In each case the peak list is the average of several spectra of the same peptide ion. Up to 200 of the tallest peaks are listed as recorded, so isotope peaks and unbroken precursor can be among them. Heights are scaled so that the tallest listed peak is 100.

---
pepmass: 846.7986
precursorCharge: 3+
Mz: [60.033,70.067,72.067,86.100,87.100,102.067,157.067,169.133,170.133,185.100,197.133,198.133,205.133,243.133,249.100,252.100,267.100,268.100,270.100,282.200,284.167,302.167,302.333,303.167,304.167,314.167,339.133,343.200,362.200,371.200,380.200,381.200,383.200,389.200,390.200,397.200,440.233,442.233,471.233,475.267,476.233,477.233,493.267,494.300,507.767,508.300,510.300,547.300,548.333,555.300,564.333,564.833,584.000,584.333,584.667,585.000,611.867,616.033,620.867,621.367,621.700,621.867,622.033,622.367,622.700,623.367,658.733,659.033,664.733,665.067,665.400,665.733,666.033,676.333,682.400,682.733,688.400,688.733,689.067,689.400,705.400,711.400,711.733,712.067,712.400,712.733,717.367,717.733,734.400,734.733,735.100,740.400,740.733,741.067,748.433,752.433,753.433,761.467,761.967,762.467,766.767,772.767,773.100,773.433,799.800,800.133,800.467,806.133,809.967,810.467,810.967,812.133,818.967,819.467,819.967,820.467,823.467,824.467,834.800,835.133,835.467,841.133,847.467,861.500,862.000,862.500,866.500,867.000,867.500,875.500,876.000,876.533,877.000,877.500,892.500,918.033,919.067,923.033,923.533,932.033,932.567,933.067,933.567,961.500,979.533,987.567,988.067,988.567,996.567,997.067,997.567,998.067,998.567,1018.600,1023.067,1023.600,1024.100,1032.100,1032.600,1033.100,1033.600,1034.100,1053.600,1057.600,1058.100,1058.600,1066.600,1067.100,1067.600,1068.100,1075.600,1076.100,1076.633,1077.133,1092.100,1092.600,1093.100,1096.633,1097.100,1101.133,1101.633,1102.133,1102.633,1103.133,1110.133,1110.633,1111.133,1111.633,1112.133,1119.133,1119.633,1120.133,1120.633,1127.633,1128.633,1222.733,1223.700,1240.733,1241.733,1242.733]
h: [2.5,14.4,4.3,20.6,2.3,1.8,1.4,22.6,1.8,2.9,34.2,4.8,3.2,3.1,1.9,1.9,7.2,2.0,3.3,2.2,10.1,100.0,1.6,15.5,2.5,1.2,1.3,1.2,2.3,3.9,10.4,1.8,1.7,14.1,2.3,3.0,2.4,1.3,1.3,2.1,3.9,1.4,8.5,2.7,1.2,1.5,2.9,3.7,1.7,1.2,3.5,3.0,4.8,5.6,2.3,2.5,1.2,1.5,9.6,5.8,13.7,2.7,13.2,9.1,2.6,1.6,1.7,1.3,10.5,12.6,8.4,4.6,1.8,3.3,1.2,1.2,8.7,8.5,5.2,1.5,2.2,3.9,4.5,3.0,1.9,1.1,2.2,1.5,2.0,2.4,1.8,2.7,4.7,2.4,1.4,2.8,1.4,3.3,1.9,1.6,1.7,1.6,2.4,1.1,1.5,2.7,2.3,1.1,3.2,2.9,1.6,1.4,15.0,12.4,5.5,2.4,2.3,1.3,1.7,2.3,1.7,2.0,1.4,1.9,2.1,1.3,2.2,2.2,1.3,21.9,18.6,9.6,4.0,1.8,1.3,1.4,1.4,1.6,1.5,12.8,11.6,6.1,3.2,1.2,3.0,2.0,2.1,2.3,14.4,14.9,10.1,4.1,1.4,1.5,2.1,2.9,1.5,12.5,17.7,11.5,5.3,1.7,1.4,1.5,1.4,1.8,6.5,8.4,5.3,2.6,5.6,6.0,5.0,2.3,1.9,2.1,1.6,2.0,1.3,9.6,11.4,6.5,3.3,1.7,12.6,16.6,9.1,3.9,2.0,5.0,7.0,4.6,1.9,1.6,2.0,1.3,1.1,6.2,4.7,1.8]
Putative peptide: EHILPSLSHLLPALDLLEASSPVS (confidence 99%)
Cleavages seen: 14 of 23
Labelled peaks: y3 = 302.167, PV internal = 197.133, PV-CO internal = 169.133, b16²⁺ = 875.500, imm(L/I) = 86.100, b16²⁺ isotope = 876.000, b19²⁺ isotope = 1032.600, b21-H2O²⁺ isotope = 1110.633, y3 isotope = 303.167, b15²⁺ = 818.967, b18²⁺ isotope = 997.067, imm(P) = 70.067, b18²⁺ = 996.567, y4 = 389.200, b17²⁺ = 932.033, b21-H2O²⁺ = 1110.133, b19²⁺ = 1032.100, b15²⁺ isotope = 819.467, b19²⁺ 2nd isotope = 1033.100, b3 = 380.200, y3-H2O = 284.167, b18²⁺ 2nd isotope = 997.567, b11²⁺ = 620.867, b21-H2O²⁺ 2nd isotope = 1111.133, b4 = 493.267, b20-H2O²⁺ isotope = 1067.100, b2 = 267.100, b21²⁺ isotope = 1119.633, b20-H2O²⁺ = 1066.600, b11 = 1240.733, b20²⁺ isotope = 1076.100, b11²⁺ isotope = 621.367, b20²⁺ = 1075.600, b15²⁺ 2nd isotope = 819.967, b20-H2O²⁺ 2nd isotope = 1067.600, b19²⁺ 3rd isotope = 1033.600, b21²⁺ = 1119.133, PV internal isotope = 198.133, b11 isotope = 1241.733, b21²⁺ 2nd isotope = 1120.133, b18²⁺ 3rd isotope = 998.067, b21-H2O²⁺ 3rd isotope = 1111.633, y4-H2O = 371.200, y5 = 476.233, y6 = 547.300, b10²⁺ = 564.333, b14²⁺ = 761.467, y7 = 676.333, b15-H2O²⁺ = 809.967, LE internal = 243.133, b10²⁺ isotope = 564.833, y20²⁺ = 1023.600, b15-H2O²⁺ isotope = 810.467, PALDL internal = 510.300, b14-H2O²⁺ = 752.433, b11²⁺ 2nd isotope = 621.867, b20-H2O²⁺ 3rd isotope = 1068.100, y3 2nd isotope = 304.167, b15²⁺ 3rd isotope = 820.467, b18-H2O²⁺ 2nd isotope = 988.567, y4 isotope = 390.200, b3-H2O = 362.200, b16-H2O²⁺ isotope = 867.000, b16-H2O²⁺ = 866.500, b19-H2O²⁺ = 1023.067, b4-H2O = 475.267, b18-H2O²⁺ isotope = 988.067, b2 isotope = 268.100, b18-H2O²⁺ = 987.567, b10 isotope = 1128.633, parent-NH3³⁺ = 841.133, b21²⁺ 3rd isotope = 1120.633, b2-H2O = 249.100, b14²⁺ isotope = 761.967, PV-CO internal isotope = 170.133, b11 2nd isotope = 1242.733, b3 isotope = 381.200, b10 = 1127.633, b15-H2O²⁺ 2nd isotope = 810.967, b14²⁺ 2nd isotope = 762.467, b17-H2O²⁺ = 923.033, b17-H2O²⁺ isotope = 923.533, y20²⁺ isotope = 1024.100, y5 isotope = 477.233, b11-H2O = 1222.733, b16-H2O²⁺ 2nd isotope = 867.500, b10-H2O²⁺ = 555.300, b9²⁺ = 507.767, b11-H2O²⁺ = 611.867

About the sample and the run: The origin of the sample is Rattus norvegicus. Fragmentation was carried out by CID.